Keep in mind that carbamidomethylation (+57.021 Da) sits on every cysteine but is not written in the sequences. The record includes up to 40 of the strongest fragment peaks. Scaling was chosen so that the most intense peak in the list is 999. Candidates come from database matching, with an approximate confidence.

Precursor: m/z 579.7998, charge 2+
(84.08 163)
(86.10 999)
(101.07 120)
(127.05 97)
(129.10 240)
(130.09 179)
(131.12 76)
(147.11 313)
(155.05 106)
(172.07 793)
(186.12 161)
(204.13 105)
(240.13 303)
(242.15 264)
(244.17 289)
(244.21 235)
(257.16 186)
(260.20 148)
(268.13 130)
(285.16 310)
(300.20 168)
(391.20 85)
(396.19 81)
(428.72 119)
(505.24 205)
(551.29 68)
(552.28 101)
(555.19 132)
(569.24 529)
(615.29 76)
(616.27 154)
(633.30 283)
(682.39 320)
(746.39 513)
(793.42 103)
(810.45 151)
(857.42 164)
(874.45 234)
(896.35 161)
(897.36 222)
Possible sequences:
1. GNIQIQNM(ox)PK: very high, 99%
Modifications: oxidation on M8; Formula: C48H83N15O16S; Calculated monoisotopic mass: 1157.5863 Da; Precursor error: -1.1 ppm; Intensity explained: 70%; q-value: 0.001; Precursor neutral mass: 1157.585 Da; Peptide ends: one end was not made by the enzyme
Marked peaks:
(84.08 163) "Imm-K-NH3"
(86.10 999) "Imm-L/I"
(101.07 120) "Imm-Q"
(127.05 97) "unknown"
(129.10 240) "y1-H2O"
(130.09 179) "y1-NH3"
(131.12 76) "unknown"
(147.11 313) "y1"
(155.05 106) "b2-NH3"
(172.07 793) "b2"
(186.12 161) "unknown"
(204.13 105) "unknown"
(240.13 303) "unknown"
(242.15 264) "int. IQ"
(244.17 289) "y2"
(244.21 235) "unknown"
(257.16 186) "a3"
(260.20 148) "unknown"
(268.13 130) "b3-NH3"
(285.16 310) "b3"
(300.20 168) "unknown"
(391.20 85) "y3"
(396.19 81) "b4-NH3"
(428.72 119) "unknown"
(505.24 205) "y4"
(551.29 68) "y9 2+"
(552.28 101) "unknown"
(555.19 132) "unknown"
(569.24 529) "unknown"
(615.29 76) "unknown"
(616.27 154) "y5-NH3"
(633.30 283) "y5"
(682.39 320) "y6-CH4SO"
(746.39 513) "y6"
(793.42 103) "unknown"
(810.45 151) "y7-CH4SO"
(857.42 164) "y7-NH3"
(874.45 234) "y7"
(896.35 161) "unknown"
(897.36 222) "unknown"

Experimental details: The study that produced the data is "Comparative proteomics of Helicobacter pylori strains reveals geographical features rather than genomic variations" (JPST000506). Conditions of this sample: organism: Helicobacter pylori. Cleaved with trypsin.